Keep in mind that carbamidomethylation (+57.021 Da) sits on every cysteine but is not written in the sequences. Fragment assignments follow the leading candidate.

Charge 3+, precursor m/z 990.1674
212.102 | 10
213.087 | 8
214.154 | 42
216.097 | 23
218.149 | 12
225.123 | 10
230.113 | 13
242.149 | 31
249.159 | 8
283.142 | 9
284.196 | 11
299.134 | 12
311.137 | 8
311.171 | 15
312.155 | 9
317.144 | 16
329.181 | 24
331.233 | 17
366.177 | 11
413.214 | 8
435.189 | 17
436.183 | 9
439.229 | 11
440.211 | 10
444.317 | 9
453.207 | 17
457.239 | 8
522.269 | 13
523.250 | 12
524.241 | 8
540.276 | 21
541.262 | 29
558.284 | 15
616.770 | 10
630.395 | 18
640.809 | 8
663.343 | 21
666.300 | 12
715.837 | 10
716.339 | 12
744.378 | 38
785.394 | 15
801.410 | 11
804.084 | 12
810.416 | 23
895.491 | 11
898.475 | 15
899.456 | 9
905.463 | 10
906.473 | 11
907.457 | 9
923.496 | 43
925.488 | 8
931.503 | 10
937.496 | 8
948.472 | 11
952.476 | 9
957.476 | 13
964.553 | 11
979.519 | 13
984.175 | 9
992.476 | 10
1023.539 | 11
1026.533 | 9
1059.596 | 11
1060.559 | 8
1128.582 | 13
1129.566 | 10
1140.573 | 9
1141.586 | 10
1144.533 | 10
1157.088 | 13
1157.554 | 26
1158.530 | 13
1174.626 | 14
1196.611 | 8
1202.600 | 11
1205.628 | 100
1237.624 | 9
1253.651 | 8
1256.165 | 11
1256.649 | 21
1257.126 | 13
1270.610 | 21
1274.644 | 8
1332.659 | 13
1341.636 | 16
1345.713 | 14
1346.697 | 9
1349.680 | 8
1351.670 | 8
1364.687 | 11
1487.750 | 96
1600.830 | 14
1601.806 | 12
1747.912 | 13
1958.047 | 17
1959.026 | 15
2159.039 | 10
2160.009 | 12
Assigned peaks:
mz,ion
218.149,y2 +AK
331.233,y3 +L
444.317,y4 +L
630.395,y5 +W
931.503,y7 +WD
1059.596,y8 +K
1174.626,y9 +D
1487.750,y12 +PTD
744.378,y12²⁺
1600.830,y13 +L
1747.912,y14 +F
1958.047,y16 +PI
979.519,y16²⁺
1128.582,y19²⁺ +PNS
1157.088,y20²⁺ +G
1205.628,y21²⁺ +P
242.149,b2 +QL
329.181,b3 +S
457.239,b4 +Q
558.284,b5 +T
1196.611,y21-H2O²⁺
225.123,b2-NH3
311.171,b3-H2O
312.155,b3-NH3
439.229,b4-H2O
440.211,b4-NH3
540.276,b5-H2O
541.262,b5-NH3
992.476,b10-H2O
1202.600,b12-H2O
1349.680,b13-H2O
214.154,a2
984.175,p-NH3³⁺
212.102,internal-PN
216.097,internal-SQ
230.113,internal-QT
299.134,internal-PNS
317.144,internal-SQT
366.177,internal-PGPN
453.207,internal-PGPNS
ID: QLSQTPGPNSPIFLPTDDKWDWLLAK as its M+1 isotope 90%
PTMs: none
Chemical formula: C138H207N33O40
Theoretical neutral mass: 2966.5178 Da
Share of listed intensity explained: 52%
Cleavages seen: 17 of 25
Taxon: Homo sapiens
Neutral mass: 2967.480 Da (M+1 peak)
Order not shown by the fragments: Q1-L2, P8-S10, P11-I12, P15-D17, W20-D21, A25-K26

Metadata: The analysed material came from Homo sapiens. Ion dissociation was performed by HCD.